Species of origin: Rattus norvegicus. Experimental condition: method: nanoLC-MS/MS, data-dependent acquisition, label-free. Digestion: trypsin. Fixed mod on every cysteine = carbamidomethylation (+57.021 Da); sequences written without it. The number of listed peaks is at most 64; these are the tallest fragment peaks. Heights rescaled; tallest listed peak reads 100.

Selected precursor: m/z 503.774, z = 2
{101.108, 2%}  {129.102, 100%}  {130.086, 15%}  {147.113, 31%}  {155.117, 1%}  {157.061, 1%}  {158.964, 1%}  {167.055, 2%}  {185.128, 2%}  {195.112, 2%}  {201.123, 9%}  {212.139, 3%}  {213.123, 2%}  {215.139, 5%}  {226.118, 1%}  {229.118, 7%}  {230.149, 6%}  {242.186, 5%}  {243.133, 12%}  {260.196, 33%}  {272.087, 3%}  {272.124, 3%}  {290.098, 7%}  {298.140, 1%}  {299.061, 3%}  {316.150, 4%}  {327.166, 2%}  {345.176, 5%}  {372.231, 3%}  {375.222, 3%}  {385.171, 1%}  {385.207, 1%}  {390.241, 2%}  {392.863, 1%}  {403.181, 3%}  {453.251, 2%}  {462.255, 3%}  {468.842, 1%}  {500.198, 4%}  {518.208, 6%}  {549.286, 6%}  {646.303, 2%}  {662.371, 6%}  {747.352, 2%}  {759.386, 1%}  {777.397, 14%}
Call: TKDLSSDIK (prob. 0.99)
PTMs: none
Bonds covered: 8 of 8
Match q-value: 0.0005
Observed mass: 1005.533 Da
What each peak is: imm K (101.108), y1-H2O+ (129.102), y1-NH3+ (130.086), y1+ (147.113), LS internal (201.123), b2-H2O+ (212.139), b2-NH3+ (213.123), DL internal (229.118), b2+ (230.149), y2-H2O+ (242.186), y2+ (260.196), SSD-H2O internal (272.087), SSD internal (290.098), DLS-H2O internal (298.140), DLS internal (316.150), b3-H2O+ (327.166), b3+ (345.176), y3+ (375.222), DLSS internal (403.181), y8++ (453.251), y4+ (462.255), y5+ (549.286), y6+ (662.371), b7+ (747.352), y7-H2O+ (759.386), y7+ (777.397)